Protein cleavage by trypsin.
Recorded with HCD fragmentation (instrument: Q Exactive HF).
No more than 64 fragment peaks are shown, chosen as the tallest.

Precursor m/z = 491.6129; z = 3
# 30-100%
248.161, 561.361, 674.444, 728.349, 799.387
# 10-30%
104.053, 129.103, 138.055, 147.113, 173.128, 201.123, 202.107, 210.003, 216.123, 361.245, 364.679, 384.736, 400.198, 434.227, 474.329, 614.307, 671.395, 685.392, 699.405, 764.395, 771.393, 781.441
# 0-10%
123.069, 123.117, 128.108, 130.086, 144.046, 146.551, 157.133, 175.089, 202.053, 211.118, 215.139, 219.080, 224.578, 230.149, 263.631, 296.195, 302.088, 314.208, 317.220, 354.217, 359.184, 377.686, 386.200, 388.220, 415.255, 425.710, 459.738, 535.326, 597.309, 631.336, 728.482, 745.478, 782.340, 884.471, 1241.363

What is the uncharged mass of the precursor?
Result 1471.817 Da; calc: (m/z − 1.00728) × 3.

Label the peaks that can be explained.
M immonium 104.053
y(1)-H2O 129.103
y(1)-NH3 130.086
y(1) 147.113
internal IS-CO 173.128
a(2) 175.089
internal IS 201.123
internal IT 215.139
y(2)-H2O 230.149
y(2) 248.161
internal ISI-H2O 296.195
internal ISI 314.208
b(3) 359.184
y(3) 361.245
b(7)++ 364.679
internal NAIS 386.200
b(8)++ 400.198
internal SIIT 415.255
y(4) 474.329
y(5) 561.361
b(6) 614.307
y(13)++ 671.395
y(6) 674.444
b(7) 728.349
y(7) 745.478
a(8) 771.393
b(8) 799.387

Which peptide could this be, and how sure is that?
MARPTGNAISIITK
Confidence in the match: near certain

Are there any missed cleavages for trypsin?
Zero.